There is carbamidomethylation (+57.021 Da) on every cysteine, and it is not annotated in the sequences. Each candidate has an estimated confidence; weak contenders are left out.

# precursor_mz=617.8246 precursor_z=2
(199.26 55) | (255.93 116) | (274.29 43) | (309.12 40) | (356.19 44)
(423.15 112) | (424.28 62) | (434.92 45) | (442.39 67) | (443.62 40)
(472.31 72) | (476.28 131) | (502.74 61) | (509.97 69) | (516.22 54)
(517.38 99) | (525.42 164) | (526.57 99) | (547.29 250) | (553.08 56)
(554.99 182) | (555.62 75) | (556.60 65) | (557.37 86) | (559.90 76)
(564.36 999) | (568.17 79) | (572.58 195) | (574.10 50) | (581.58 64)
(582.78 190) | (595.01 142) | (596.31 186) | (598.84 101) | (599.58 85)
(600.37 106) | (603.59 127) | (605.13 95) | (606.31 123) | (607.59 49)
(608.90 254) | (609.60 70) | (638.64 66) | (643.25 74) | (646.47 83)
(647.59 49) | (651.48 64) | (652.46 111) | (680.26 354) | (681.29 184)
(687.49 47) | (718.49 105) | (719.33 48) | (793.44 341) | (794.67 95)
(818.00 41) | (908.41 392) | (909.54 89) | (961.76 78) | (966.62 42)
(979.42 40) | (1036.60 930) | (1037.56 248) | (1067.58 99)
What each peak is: b2 at 199.26, y2 at 274.29, b4-18 at 309.12, b5 at 442.39, y4 at 517.38, p-18(2+) at 608.90, y5 at 680.26, y5+i at 681.29, b7 at 718.49, b7+i at 719.33, y6 at 793.44, y7 at 908.41, y7+i at 909.54, y8 at 979.42, y9 at 1036.60, y9+i at 1037.56
Top hit: VVGADLYNEVR, 99%
Monoisotopic mass: 1233.6354 Da | Error: -0.6 ppm | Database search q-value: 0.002 | From protein: Glycoside hydrolase family 5 protein (M408DRAFT_265109, A0A0C2W9Z3) | Observed mass: 1233.635 Da | Stretches of unproven order: N8-E9, V10-R11

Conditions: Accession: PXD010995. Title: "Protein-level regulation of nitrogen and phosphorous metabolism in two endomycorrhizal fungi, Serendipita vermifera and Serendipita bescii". Organism of origin: Serendipita vermifera MAFF 305830. Recorded for this sample: method: 2D LC-MS/MS, LTQ Orbitrap. The peptides result from digestion with trypsin. Expect fragment mass errors of up to 0.5 m/z.